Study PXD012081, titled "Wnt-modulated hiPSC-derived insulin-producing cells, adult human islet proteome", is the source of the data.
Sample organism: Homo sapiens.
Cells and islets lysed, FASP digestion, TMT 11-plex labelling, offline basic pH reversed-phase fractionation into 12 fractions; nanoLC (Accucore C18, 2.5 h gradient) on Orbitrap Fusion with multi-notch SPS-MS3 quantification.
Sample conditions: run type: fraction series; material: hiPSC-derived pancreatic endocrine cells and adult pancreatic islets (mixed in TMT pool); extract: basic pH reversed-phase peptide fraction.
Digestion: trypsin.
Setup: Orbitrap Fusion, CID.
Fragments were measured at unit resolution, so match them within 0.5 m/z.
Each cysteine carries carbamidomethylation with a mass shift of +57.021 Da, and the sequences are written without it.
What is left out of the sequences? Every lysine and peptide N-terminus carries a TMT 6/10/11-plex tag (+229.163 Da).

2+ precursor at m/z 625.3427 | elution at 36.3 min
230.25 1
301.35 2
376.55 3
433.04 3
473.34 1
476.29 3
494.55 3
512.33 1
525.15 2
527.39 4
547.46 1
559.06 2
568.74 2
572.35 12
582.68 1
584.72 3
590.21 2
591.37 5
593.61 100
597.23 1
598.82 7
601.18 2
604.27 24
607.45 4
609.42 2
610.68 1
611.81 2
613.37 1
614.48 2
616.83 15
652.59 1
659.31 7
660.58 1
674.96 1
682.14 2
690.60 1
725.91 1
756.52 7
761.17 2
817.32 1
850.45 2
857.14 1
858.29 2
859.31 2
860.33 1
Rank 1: VM(+15.99)DVINSAR
Confidence in the match: 60%
Lower-ranked matches: none
Measured neutral mass: 1248.671 Da
Ion assignments:
y7-H2O 756.52
y6 659.31
b3 591.37
b2 476.29